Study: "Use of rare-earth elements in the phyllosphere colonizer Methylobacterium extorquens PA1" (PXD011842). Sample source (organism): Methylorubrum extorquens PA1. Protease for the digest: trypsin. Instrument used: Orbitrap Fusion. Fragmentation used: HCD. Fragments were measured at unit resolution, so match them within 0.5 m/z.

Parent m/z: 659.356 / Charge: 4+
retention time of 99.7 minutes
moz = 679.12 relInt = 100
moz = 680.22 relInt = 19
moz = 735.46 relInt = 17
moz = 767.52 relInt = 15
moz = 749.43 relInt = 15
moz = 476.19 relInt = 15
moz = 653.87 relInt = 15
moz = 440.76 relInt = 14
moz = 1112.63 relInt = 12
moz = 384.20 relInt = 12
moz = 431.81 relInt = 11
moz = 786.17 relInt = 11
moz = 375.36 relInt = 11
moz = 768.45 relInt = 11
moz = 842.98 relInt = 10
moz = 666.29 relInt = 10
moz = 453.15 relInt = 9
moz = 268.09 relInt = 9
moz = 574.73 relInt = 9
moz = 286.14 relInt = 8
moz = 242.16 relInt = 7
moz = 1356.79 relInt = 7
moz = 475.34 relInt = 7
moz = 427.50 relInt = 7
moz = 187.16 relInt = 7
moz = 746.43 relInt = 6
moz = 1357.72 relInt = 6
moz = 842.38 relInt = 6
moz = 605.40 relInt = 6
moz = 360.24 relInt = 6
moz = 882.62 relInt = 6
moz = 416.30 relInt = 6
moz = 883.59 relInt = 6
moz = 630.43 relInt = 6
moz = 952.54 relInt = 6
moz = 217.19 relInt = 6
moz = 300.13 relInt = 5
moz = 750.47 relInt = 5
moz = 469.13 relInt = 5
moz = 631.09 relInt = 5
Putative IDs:
1. HQSALETLALTIPFDDFGYVLKR | confident
PTMs: none | Calculated mass: 2633.3853 Da | Bond coverage: 11 of 22 | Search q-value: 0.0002 | Precursor neutral mass: 2633.395 Da | Residues whose order the peaks leave open: H1-E6, T11-I12, G18-V20, L21-R23
Ions assigned: y2-NH3 at 286.14, b7-H2O²⁺ at 375.36, b7²⁺ at 384.20, y3 at 416.30, b8-H2O²⁺ at 431.81, b8²⁺ at 440.76, y11³⁺ at 453.15, b9²⁺ at 476.19, b11-H2O²⁺ or b11-NH3²⁺ at 574.73, y10²⁺ at 630.43, b12-H2O²⁺ at 631.09, b6 at 666.29, y11²⁺ at 679.12, y6 at 735.46, b7-H2O at 749.43, b7 at 767.52, y13²⁺ at 786.17, y14²⁺ at 842.38, y7 at 882.62, y9 at 1112.63, y11 at 1356.79, y11 isotope at 1357.72